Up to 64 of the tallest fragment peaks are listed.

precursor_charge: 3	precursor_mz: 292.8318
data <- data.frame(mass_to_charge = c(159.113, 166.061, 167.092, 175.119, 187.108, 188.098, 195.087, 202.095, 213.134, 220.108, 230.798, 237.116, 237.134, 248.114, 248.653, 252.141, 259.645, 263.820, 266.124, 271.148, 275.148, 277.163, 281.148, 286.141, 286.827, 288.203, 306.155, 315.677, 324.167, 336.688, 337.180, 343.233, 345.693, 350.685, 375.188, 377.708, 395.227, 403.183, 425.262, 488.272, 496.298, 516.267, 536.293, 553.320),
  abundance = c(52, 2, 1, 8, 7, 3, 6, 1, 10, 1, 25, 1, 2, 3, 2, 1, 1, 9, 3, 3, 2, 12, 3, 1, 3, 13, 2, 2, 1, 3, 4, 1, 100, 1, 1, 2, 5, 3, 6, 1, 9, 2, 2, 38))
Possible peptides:
#1 SVHGAHLR | confident, 99%
Precursor mass error: +1.1 ppm
Cleavages seen: 7 of 7
Protein: Acetyl-coenzyme A synthetase (TGME49_266640, A0A125YT21)
Position in protein: 534-541
Protein's organism: Toxoplasma gondii
Order not shown by the fragments: none
Peaks accounted for: 175.119 [y1 +R] | 288.203 [y2 +L] | 425.262 [y3 +H] | 213.134 [y3^2+] | 496.298 [y4 +A] | 248.653 [y4^2+] | 553.320 [y5 +G] | 277.163 [y5^2+] | 345.693 [y6^2+ +H] | 230.798 [y6^3+] | 395.227 [y7^2+ +V] | 263.820 [y7^3+] | 187.108 [b2 +SV] | 324.167 [b3 +H] | 536.293 [y5-17] | 337.180 [y6-17^2+] | 306.155 [b3-18] | 286.141 [b6-18^2+] | 159.113 [a2] | 286.827 [precursor-18^3+] | 167.092 [internal-HG-28] | 195.087 [internal-HG] | 237.134 [internal-VH] | 266.124 [internal-HGA] | 403.183 [internal-HGAH]

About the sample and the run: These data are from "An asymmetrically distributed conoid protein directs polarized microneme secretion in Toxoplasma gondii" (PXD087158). The sample was taken from Toxoplasma gondii ME49. Experimental condition: extract: streptavidin enrichment of biotinylated proteins, in-gel tryptic digest. The protein sample was treated with trypsin for digestion.